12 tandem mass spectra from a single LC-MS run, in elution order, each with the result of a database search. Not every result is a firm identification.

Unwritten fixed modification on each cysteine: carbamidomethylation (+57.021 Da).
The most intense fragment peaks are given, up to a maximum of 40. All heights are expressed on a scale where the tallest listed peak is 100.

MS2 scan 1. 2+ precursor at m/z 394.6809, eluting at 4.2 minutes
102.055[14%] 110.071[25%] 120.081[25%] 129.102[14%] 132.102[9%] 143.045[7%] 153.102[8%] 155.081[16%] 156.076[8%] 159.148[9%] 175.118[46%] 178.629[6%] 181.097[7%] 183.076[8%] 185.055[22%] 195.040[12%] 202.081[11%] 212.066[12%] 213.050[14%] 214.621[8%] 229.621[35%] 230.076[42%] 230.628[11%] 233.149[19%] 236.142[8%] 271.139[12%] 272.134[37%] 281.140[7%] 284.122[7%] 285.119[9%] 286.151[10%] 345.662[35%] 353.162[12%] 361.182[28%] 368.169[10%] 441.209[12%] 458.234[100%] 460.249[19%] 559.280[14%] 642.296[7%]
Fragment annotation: no assignments
Peptide matches: no peptide assigned

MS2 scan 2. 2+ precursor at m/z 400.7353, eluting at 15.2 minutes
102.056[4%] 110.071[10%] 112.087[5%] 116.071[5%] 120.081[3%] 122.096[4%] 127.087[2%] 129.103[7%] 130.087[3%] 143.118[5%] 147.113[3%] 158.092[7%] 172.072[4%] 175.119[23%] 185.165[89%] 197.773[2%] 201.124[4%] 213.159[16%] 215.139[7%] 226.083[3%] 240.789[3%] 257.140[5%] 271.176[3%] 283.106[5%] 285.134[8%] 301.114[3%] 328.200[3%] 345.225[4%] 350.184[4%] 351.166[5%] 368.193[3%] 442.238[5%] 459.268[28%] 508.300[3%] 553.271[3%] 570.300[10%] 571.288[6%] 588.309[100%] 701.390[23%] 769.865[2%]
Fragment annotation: no assignments
Peptide matches: no peptide assigned

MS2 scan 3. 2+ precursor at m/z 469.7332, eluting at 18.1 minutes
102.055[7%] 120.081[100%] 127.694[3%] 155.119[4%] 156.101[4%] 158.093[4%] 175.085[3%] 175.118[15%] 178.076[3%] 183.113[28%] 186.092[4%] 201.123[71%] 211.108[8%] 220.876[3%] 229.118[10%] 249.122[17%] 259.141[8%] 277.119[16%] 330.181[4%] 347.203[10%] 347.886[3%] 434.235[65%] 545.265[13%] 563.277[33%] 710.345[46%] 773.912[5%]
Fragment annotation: 175.118 y_1 +R, 347.203 y_3 +AT, 434.235 y_4 +S, 563.277 y_5 +E, 710.345 y_6 +F, 229.118 b_2 +EV, 158.093 y_1-NH3, 259.141 y_2-NH3, 545.265 y_5-H2O, 211.108 b_2-H2O, 102.055 a_1, 201.123 a_2, 249.122 int FE-CO, 277.119 int FE, 120.081 imm(F)
Peptide matches:
- EVFESATR: 90%
Mass error: +1.4 ppm
Backbone bonds with an ion: 5 of 7

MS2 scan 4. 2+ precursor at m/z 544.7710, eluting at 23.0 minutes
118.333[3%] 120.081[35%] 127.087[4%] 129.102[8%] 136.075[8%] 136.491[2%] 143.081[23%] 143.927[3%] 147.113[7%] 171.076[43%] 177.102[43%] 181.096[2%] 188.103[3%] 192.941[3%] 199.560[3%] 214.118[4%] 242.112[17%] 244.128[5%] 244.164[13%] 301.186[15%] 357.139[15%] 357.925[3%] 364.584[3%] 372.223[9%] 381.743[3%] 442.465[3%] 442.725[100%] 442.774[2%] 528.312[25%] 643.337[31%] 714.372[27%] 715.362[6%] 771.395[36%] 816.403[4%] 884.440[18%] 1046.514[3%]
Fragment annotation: no assignments
Peptide matches: no reliable match

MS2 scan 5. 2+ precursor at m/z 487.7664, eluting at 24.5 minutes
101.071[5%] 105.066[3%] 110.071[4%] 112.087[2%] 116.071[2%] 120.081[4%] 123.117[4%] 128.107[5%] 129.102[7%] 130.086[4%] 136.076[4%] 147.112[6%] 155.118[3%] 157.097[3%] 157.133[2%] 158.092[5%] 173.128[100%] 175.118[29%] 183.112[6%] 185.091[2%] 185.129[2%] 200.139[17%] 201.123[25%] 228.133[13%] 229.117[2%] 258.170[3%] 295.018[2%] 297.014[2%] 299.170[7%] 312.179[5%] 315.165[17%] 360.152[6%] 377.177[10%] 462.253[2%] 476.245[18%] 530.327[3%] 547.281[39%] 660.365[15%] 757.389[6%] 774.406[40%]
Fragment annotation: 175.118 y_1 +R, 377.177 y_3 +SD, 476.245 y_4 +V, 547.281 y_5 +A, 660.365 y_6 +L, 774.406 y_7 +N, 201.123 b_2 +SI, 315.165 b_3 +N, 158.092 y_1-NH3, 360.152 y_3-NH3, 183.112 b_2-H2O, 173.128 a_2, 157.133 int LA-CO, 185.129 int LA, 200.139 int IN-CO, 228.133 int IN, 299.170 int NLA, 112.087 imm(R-NH3)
Peptide matches:
- SINLAVSDR: 99%
Mass error: -1.0 ppm
Backbone bonds with an ion: 6 of 8

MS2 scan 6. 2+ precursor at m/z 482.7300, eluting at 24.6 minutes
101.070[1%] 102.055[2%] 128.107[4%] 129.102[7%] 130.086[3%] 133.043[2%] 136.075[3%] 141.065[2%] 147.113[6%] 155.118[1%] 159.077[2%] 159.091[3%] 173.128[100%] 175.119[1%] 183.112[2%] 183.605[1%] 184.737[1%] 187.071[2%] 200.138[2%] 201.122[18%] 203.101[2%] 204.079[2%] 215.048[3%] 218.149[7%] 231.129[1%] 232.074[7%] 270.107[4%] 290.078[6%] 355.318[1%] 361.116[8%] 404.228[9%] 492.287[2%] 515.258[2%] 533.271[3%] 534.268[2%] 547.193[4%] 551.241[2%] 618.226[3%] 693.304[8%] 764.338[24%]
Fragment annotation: 147.113 y_1 +K, 218.149 y_2 +A, 404.228 y_3 +W, 533.271 y_4 +E, 693.304 y_5 +C, 764.338 y_6 +A, 201.122 b_2 +SL, 129.102 y_1-H2O, 130.086 y_1-NH3, 200.138 y_2-H2O, 515.258 y_4-H2O, 183.112 b_2-H2O, 173.128 a_2, 204.079 int AC-CO, 232.074 int AC, 290.078 int CE, 361.116 int ACE, 547.193 int ACEW, 102.055 imm(E), 133.043 imm(C(cam)), 159.091 imm(W)
Peptide matches:
- SLACEWAK: 99%
Mass error: -3.1 ppm
Backbone bonds with an ion: 6 of 7

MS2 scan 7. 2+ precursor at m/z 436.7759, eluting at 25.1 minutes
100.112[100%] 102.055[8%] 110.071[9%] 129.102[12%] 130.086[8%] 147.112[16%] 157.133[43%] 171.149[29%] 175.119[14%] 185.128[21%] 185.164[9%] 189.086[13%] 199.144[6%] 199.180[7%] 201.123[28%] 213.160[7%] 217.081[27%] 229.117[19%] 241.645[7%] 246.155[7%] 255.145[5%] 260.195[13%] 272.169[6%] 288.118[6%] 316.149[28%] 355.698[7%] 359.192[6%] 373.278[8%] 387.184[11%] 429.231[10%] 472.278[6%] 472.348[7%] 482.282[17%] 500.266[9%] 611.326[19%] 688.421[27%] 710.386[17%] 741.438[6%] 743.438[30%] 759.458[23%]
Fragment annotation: 147.112 y_1 +K, 260.195 y_2 +I, 373.278 y_3 +I, 759.458 y_7, 201.123 b_2 +LS, 316.149 b_3 +D, 429.231 b_4 +I, 500.266 b_5 +A, 129.102 y_1-H2O, 130.086 y_1-NH3, 741.438 y_7-H2O, 387.184 int SDIA
Peptide matches:
- LSDIAIIK: 95%
Mass error: -0.7 ppm
Backbone bonds with an ion: 7 of 7

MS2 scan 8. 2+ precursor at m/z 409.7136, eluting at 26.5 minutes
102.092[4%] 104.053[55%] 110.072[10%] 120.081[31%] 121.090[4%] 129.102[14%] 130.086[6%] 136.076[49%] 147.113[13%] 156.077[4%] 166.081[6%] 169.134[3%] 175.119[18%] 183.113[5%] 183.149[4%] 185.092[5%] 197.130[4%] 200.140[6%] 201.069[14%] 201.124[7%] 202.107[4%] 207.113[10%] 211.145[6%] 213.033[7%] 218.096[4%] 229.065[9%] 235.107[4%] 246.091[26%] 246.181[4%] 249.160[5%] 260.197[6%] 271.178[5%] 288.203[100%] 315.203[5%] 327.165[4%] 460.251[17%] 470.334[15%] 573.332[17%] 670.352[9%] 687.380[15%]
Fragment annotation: 175.119 y_1 +R, 288.203 y_2 +I, 460.251 y_4 +GD, 573.332 y_5 +I, 687.380 y_6 +N, 246.091 b_2 +MN, 271.178 y_2-NH3, 670.352 y_6-NH3, 229.065 b_2-NH3, 218.096 a_2, 104.053 imm(M)
Peptide matches:
- MNIGDIR: 90%
Mass error: +1.3 ppm
Backbone bonds with an ion: 5 of 6

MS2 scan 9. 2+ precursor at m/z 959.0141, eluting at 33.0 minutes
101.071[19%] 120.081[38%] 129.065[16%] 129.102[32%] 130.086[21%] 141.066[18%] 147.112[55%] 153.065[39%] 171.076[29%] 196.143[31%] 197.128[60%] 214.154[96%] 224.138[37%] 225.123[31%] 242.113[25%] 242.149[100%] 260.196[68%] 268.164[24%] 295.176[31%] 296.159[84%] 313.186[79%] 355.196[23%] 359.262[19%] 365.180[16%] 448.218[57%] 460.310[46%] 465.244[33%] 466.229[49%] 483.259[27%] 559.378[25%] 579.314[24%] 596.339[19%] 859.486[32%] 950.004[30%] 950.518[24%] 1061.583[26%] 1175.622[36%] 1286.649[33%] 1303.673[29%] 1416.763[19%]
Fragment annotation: no assignments
Peptide matches: no confident match

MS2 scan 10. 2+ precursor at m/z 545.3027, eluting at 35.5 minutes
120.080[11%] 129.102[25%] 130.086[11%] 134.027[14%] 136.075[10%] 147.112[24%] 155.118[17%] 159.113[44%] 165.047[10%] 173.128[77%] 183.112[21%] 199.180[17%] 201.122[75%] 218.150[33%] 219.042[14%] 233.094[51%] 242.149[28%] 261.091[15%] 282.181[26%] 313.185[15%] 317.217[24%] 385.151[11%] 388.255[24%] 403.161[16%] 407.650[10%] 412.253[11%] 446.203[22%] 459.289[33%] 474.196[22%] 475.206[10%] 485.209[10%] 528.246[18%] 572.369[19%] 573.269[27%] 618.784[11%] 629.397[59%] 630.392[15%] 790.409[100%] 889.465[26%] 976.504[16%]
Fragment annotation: no assignments
Peptide matches: unidentified

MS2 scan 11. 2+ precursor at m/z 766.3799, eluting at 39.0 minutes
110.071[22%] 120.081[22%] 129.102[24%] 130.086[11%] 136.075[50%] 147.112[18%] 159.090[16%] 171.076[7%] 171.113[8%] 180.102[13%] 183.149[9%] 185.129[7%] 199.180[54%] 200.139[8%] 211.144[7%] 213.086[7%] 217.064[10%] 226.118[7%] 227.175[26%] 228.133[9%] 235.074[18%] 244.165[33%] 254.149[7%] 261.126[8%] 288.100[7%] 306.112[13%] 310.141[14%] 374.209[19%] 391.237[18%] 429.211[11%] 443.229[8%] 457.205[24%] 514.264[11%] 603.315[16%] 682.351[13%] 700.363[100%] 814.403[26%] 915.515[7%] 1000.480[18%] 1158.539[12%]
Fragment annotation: 147.112 y_1 +K, 244.165 y_2 +P, 391.237 y_3 +F, 603.315 y_5 +PD, 700.363 y_6 +P, 814.403 y_7 +N, 1000.480 y_8 +W, 1158.539 y_10 +SA, 227.175 b_2 +II, 374.209 b_3 +M[+15.9949], 129.102 y_1-H2O, 130.086 y_1-NH3, 682.351 y_6-H2O, 443.229 b_4-H2O, 514.264 b_5-H2O, 199.180 a_2, 213.086 int PD, 217.064 int M[+15.9949]S-H2O, 235.074 int M[+15.9949]S, 261.126 int IM[+15.9949], 288.100 int M[+15.9949]SA-H2O, 306.112 int M[+15.9949]SA, 310.141 int PPD, 457.205 int PPDF, 120.081 imm(F), 159.090 imm(W)
Peptide matches:
- IIM[+15.9949]SAWNPPDFPK: 99%
Mass error: -5.8 ppm
Backbone bonds with an ion: 9 of 12

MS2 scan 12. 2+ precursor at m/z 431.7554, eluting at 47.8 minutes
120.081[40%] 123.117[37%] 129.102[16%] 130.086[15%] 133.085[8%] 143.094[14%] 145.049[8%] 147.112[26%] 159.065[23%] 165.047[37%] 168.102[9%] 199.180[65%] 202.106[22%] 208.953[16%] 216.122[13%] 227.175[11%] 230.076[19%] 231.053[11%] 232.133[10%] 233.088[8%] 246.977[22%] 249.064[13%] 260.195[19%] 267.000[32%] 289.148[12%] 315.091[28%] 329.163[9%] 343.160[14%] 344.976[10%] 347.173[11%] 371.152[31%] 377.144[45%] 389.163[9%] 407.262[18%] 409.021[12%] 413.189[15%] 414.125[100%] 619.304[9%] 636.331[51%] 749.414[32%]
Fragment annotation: 147.112 y_1 +K, 260.195 y_2 +L, 407.262 y_3 +F, 636.331 y_5 +ND, 749.414 y_6 +L, 227.175 b_2 +LL, 129.102 y_1-H2O, 130.086 y_1-NH3, 619.304 y_5-NH3, 199.180 a_2, 343.160 int LND, 377.144 int NDF, 120.081 imm(F)
Peptide matches:
- LLNDFLK: 85%
Mass error: +0.3 ppm
Backbone bonds with an ion: 5 of 6

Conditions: The specimen is from Saccharomycopsis capsularis. Recorded for this sample: strain: CBS7262; material: cells; time: vegetative growth, 3 days; medium: YPD agar. Proteolysis was carried out with trypsin. Precursors were fragmented using HCD; instrument: Q Exactive.